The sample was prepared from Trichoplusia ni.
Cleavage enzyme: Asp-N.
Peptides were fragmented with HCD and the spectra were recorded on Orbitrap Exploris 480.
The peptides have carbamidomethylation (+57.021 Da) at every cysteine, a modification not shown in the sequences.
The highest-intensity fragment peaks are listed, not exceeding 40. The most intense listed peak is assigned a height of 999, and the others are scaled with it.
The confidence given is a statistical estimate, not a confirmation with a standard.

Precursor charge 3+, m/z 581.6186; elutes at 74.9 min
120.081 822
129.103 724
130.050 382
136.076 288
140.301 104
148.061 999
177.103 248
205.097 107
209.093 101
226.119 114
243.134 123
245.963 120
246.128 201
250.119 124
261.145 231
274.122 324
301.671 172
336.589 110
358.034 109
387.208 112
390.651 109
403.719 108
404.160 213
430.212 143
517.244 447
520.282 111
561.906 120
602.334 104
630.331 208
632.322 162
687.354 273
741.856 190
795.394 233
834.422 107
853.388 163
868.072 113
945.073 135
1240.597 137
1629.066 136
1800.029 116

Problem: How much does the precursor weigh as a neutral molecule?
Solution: Neutral mass: 1741.834 Da; formula: (m/z − 1.00728) × 3.

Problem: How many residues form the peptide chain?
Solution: Number of residues: 14.

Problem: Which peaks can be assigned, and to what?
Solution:
mz,ion
148.06,y1 +E
261.15,y2 +L
632.32,y5 +KEN
795.39,y6 +Y
404.16,b3 +DKC
517.24,b4 +L
630.33,b5 +I
687.35,b6 +G
834.42,b7 +F
741.86,b12++
130.05,y1-H2O
243.13,y2-H2O
226.12,b2-H2O
250.12,b4-H2O++
602.33,a5
177.10,int(GF-CO)
205.10,int(GF)
246.13,int(CL-CO)
274.12,int(CL)
387.21,int(CLI)
120.08,immonium F
136.08,immonium Y

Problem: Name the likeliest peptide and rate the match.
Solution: DKCLIGFNYKENLE (0.99)

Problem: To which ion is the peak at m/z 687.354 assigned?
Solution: The peak at m/z 687.354 comes from b6, that is, the first 6 residues (DKCLIG), charge 1+.